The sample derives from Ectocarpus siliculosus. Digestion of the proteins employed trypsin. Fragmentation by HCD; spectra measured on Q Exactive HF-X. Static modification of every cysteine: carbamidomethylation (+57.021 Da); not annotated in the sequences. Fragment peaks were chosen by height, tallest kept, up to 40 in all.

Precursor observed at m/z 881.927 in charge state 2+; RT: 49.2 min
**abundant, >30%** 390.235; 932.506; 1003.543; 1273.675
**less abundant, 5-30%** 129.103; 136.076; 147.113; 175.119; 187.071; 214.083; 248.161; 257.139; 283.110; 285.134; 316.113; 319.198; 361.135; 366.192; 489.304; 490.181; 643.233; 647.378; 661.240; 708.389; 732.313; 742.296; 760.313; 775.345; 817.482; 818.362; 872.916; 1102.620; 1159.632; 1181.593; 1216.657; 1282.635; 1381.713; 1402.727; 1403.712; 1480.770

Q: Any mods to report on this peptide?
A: No modifications to list.

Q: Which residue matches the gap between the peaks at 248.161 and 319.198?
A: Measured gap 71.037 versus residue mass 71.037: a match to alanine (A).

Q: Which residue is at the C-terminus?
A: It is lysine (K).

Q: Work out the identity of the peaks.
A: {"147.113": "y1", "248.161": "y2", "319.198": "y3", "390.235": "y4", "489.304": "y5", "647.378": "y7", "817.482": "y9", "932.506": "y10", "1003.543": "y11", "1102.620": "y12", "1159.632": "y13", "1216.657": "y14", "1273.675": "y15", "1402.727": "y16", "361.135": "b4", "490.181": "b5", "661.240": "b8", "760.313": "b9", "129.103": "y1-H2O", "214.083": "b3-H2O", "643.233": "b8-H2O", "742.296": "b9-H2O", "732.313": "a9", "872.916": "prec-H2O++", "187.071": "internal GE", "316.113": "internal GEE"}

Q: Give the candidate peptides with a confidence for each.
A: SSGEEGGGVADGLSAVAATK [0.99]

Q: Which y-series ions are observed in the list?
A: y1, y2, y3, y4, y5, y7, y9, y10, y11, y12, y13, y14, y15 and y16.

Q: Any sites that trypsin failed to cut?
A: Zero.

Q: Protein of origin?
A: Uncharacterized protein (Esi_0063_0082, D7G5A1), residues 156 to 175.

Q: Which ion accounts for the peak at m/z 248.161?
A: For m/z 248.161, the assignment is y2: the last 2 residues (TK), charge 1+.